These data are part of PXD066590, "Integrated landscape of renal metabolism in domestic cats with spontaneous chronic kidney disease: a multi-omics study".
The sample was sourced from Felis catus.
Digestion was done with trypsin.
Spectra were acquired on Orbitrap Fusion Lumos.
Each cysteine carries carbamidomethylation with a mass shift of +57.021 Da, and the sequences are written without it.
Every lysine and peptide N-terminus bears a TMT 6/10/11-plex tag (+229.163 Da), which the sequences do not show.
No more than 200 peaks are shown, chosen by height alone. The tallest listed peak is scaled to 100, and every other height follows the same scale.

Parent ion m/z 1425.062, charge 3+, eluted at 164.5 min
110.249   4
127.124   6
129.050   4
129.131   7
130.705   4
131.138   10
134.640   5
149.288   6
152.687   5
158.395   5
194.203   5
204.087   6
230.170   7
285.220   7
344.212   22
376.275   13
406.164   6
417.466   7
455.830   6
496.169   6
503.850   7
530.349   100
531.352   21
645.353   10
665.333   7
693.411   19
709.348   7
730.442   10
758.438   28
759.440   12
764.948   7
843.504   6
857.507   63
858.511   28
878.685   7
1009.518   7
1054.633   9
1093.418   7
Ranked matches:
1) NPFGLVPVLENSQGQLIYESAITCEYLDEAYPGK 0.60
Ions assigned: 376.28 -> y1 | 530.35 -> y3 | 693.41 -> y4 | 344.21 -> b1 | 645.35 -> b4 | 758.44 -> b5 | 857.51 -> b6 | 730.44 -> a5 | 230.17 -> whole tag | 127.12 -> reporter | 129.13 -> reporter | 131.14 -> reporter | 531.35 -> y3 M+1 | 759.44 -> b5 M+1 | 858.51 -> b6 M+1